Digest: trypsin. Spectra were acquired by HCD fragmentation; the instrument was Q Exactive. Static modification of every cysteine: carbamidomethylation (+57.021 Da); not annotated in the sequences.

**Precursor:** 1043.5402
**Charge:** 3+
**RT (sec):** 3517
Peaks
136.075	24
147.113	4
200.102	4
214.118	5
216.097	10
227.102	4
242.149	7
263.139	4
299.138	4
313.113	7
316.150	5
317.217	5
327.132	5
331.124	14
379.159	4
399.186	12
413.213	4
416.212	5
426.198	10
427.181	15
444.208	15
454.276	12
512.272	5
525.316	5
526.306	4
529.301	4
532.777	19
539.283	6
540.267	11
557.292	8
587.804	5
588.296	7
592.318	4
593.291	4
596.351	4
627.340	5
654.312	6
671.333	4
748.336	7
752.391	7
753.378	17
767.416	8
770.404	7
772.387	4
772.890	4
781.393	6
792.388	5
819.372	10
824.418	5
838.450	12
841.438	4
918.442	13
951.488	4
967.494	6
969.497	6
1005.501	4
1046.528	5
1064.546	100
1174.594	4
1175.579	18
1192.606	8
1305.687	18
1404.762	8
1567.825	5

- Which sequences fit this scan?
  {"QSDLINVAQLTSQYYVLQPEAGNAAHAVK": "99%"}

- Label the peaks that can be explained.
  * 136.08 = imm(Y)
* 147.11 = y1
* 200.10 = AQ internal
* 214.12 = NV internal
* 216.10 = b2
* 227.10 = PE internal
* 242.15 = QL internal
* 263.14 = YV internal
* 299.14 = YY-CO internal
* 313.11 = b3-H2O
* 316.15 = SDL internal
* 317.22 = y3
* 327.13 = YY internal
* 331.12 = b3
* 379.16 = SQY internal
* 413.21 = NVAQ internal
* 416.21 = a4
* 426.20 = b4-H2O
* 427.18 = b4-NH3
* 444.21 = b4
* 454.28 = y4
* 525.32 = y5
* 529.30 = a5
* 532.78 = y11^2+
* 539.28 = b5-H2O
* 540.27 = b5-NH3
* 557.29 = b5
* 587.80 = y12-H2O^2+
* 588.30 = y12-NH3^2+
* 596.35 = y6
* 654.31 = b6-NH3
* 671.33 = b6
* 752.39 = b7-H2O
* 753.38 = b7-NH3
* 767.42 = y8
* 770.40 = b7
* 824.42 = b8-NH3
* 838.45 = y9
* 841.44 = b8
* 951.49 = b9-H2O
* 967.49 = y10
* 969.50 = b9
* 1046.53 = y11-H2O
* 1064.55 = y11
* 1174.59 = y12-H2O
* 1175.58 = y12-NH3
* 1192.61 = y12
* 1305.69 = y13
* 1404.76 = y14
* 1567.83 = y15

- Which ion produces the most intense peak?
  Ion y11 is the peak at m/z 1064.546: the last 11 residues (PEAGNAAHAVK), charge 1+.